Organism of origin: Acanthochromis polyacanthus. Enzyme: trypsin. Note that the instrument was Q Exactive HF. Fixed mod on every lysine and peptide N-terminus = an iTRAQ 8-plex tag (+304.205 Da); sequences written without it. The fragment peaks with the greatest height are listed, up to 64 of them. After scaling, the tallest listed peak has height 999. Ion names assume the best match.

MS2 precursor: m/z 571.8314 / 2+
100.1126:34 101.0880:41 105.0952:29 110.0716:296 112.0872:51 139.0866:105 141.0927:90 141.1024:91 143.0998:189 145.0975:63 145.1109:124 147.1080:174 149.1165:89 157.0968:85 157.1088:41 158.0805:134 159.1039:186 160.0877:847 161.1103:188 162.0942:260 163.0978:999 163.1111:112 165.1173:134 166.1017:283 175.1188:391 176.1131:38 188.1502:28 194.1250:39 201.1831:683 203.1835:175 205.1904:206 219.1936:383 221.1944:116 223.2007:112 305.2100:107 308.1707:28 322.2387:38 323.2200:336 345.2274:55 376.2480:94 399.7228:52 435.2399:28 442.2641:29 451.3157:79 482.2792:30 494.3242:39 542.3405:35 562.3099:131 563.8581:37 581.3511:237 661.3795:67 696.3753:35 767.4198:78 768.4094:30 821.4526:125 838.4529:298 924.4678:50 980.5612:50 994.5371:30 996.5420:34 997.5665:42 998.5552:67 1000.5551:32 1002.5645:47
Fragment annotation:
175.1188: y1+
345.2274: y3+
482.2792: y4+
581.3511: y5+
696.3753: y6+
767.4198: y7+
376.2480: b1+
562.3099: b3+
661.3795: b4+
399.7228: b5++
435.2399: b6++
157.1088: y1-H2O+
110.0716: imm H
112.0872: imm R-NH3
305.2100: cleaved tag
Proposed peptide: AADVHAVR
Estimated confidence: almost certain
Elemental formula: C42[13C]7H83N16[15N]O14; Backbone bonds with an ion: 7 of 7; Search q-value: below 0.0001; Neutral mass: 1141.648 Da